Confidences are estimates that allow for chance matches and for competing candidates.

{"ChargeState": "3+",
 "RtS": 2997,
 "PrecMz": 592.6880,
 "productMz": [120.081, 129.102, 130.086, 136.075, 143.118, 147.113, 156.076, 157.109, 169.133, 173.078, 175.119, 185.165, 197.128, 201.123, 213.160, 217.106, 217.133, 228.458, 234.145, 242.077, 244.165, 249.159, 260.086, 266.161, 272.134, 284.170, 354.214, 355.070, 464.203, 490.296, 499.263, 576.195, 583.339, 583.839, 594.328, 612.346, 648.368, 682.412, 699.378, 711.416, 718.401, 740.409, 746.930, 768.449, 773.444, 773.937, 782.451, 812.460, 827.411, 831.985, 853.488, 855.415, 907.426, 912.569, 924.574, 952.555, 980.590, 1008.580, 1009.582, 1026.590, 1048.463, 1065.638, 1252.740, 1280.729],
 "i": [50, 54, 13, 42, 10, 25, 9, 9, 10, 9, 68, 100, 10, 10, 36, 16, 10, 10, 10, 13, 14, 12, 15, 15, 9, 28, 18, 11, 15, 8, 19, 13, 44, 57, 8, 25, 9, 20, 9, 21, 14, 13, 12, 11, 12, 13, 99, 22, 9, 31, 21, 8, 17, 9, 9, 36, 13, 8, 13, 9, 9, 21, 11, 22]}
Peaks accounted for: [(147.113, "y1 +K"), (284.170, "y2 +H"), (499.263, "y4 +SQ"), (612.346, "y5 +L"), (711.416, "y6 +V"), (746.930, "y13(2+)"), (782.451, "y14(2+) +A"), (831.985, "y15(2+) +V"), (213.160, "b2 +IV"), (853.488, "b8"), (952.555, "b9 +V"), (1065.638, "b10 +L"), (129.102, "y1-H2O"), (130.086, "y1-NH3"), (266.161, "y2-H2O"), (594.328, "y5-H2O"), (773.444, "y14-H2O(2+)"), (773.937, "y14-NH3(2+)"), (185.165, "a2"), (201.123, "LS internal")]
Call: IVAEIRGNVLVLSQHK (99%)
Precursor mass error: +0.2 ppm
Bonds covered: 10 of 15
From protein: Pumilio homolog 1 (PUM1, Q14671)
Protein positions: 1061-1076
Protein's organism: Homo sapiens
Neutral mass: 1775.042 Da
Order not fixed by the main ion series: E4-N8, S13-Q14
Likely co-fragmented peptide: RDLNSILPVR (2+), giving y1 175.119, b2 272.134, b6 699.378, b7 812.460, b9 1008.580, y9 1026.590

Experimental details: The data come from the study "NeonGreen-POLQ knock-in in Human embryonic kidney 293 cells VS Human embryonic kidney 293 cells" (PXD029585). The analysed material came from Homo sapiens. The sample: strain: HEK-293T; material: nuclear extract; extract: mNeonGreen-Trap immunoprecipitation. Protein digestion was performed with trypsin. Mass spectrometer: Orbitrap Exploris 480. Fragmentation method: HCD.